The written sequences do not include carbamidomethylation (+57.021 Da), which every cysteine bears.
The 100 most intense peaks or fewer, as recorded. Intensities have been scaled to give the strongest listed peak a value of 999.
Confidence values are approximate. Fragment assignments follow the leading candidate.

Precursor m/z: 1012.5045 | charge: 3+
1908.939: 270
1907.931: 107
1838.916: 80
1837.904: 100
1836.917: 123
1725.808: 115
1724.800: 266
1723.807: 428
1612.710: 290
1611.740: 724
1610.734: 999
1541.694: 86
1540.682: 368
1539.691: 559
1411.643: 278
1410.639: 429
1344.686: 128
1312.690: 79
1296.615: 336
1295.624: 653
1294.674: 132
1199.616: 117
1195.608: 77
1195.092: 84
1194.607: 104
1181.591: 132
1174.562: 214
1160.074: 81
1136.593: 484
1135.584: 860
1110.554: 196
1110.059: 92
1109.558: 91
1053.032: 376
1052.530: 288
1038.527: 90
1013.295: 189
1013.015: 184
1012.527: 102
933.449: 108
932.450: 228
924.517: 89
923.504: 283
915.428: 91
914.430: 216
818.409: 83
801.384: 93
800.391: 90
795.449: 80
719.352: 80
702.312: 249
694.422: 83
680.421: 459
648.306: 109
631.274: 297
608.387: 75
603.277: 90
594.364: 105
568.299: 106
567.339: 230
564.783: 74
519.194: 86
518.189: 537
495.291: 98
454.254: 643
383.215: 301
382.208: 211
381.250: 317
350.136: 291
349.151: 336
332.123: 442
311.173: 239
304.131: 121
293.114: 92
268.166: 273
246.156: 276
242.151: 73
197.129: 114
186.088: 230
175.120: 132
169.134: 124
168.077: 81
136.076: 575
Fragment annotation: 175.120 y1+ +R | 246.156 y2+ +A | 383.215 y3+ +H | 454.254 y4+ +A | 567.339 y5+ +I | 680.421 y6+ +L | 795.449 y7+ +D | 923.504 y8+ +Q | 1038.527 y9+ +D | 1135.584 y10+ +P | 568.299 y10++ | 1295.624 y11+ +C | 1410.639 y12+ +D | 1539.691 y13+ +E | 1610.734 y14+ +A | 1723.807 y15+ +I | 1836.917 y16+ +L | 1907.931 y17+ +A | 1052.530 y19++ +PV | 1109.558 y20++ +N | 1194.607 y22++ +AV | 186.088 b2+ +QG | 349.151 b3+ +Y | 648.306 b6+ +EGL | 818.409 b8+ +AV | 932.450 b9+ +N | 1199.616 b12+ +PVA | 1312.690 b13+ +L | 168.077 b2-H2O+ | 332.123 b3-NH3+ | 518.189 b5-NH3+ | 631.274 b6-NH3+ | 702.312 b7-NH3+ | 800.391 b8-H2O+ | 801.384 b8-NH3+ | 914.430 b9-H2O+ | 1110.554 b11-H2O+ | 1181.591 b12-H2O+ | 1294.674 b13-H2O+ | 169.134 int(PV-CO) | 197.129 int(PV) | 242.151 int(GLA) | 268.166 int(PVA) | 293.114 int(YE) | 311.173 int(VNP) | 350.136 int(GYE) | 381.250 int(PVAL) | 382.208 int(AVNP) | 136.076 immonium Y | 519.194 b5-NH3+ isotope | 915.428 b9-H2O+ isotope | 933.449 b9+ isotope | 1053.032 y19++ isotope | 1110.059 y20++ isotope | 1136.593 y10+ isotope | 1411.643 y12+ isotope | 1540.682 y13+ isotope | 1541.694 y13+ 2nd isotope | 1611.740 y14+ isotope | 1724.800 y15+ isotope | 1725.808 y15+ 2nd isotope
Likeliest peptide: QGYEGLAVNPVALIAEDCPDQDLIAHAR
Confidence: 99%
Chemical formula: C131H207N37O44S | Monoisotopic mass: 3034.4818 Da | Precursor error: +3.2 ppm | Explained intensity: 85% | Bond coverage: 22 of 27 | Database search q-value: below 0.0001 | From protein: Vitamin B12-dependent ribonucleotide reductase (BruAb1_1048, Q57D87) | Precursor neutral mass: 3034.492 Da

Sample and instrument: Sample species: Brucella abortus. Protease for the digest: trypsin. Instrument for these spectra: Q Exactive.